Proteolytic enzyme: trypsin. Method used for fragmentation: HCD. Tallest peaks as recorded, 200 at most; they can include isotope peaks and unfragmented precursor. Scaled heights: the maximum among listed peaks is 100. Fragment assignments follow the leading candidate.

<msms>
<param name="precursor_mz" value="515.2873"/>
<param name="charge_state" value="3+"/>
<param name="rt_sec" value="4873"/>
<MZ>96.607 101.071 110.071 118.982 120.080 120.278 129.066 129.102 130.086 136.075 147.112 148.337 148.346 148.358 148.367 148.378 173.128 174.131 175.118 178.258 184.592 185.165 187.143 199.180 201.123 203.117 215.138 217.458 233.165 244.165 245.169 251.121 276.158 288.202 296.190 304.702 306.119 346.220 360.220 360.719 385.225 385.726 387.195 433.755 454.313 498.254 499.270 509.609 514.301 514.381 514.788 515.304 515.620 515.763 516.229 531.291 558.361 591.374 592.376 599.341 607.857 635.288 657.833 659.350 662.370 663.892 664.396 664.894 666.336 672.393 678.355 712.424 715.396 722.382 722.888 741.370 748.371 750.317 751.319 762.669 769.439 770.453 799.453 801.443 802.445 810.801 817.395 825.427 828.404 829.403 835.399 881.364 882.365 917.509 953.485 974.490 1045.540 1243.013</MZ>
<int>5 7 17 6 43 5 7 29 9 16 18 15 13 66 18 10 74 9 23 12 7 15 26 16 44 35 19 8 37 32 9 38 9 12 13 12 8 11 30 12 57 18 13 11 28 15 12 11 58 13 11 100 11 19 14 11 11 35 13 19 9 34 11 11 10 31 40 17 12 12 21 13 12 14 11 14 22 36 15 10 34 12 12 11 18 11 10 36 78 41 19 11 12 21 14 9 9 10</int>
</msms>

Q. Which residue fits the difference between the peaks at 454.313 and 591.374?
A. Gap: 137.061 | Match: histidine (H) | Residue mass: 137.059

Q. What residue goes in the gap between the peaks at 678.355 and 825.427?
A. The difference is 147.072, which corresponds to phenylalanine (F), residue mass 147.068.

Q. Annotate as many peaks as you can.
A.
Imm-Q: 101.07
Imm-H: 110.07
Imm-F: 120.08
y1: 175.12
y2: 288.20
b5^2: 296.19
b6^2: 360.22
b6^2 isotope: 360.72
b7^2: 433.76
b4: 454.31
parent-NH3^3: 509.61
y4: 531.29
b5: 591.37
b5 isotope: 592.38
y5: 678.36
y6: 825.43
y7: 953.49

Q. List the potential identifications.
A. RILAHQFFNELR [confident]
Apparently also in the isolation window: LKLDEISLTEEEK, charge 3, m/z 516.28; its peaks: y1 147.11, y2 276.16, b5 599.34, y5 635.29, b6 712.42, y6 748.37, b7 799.45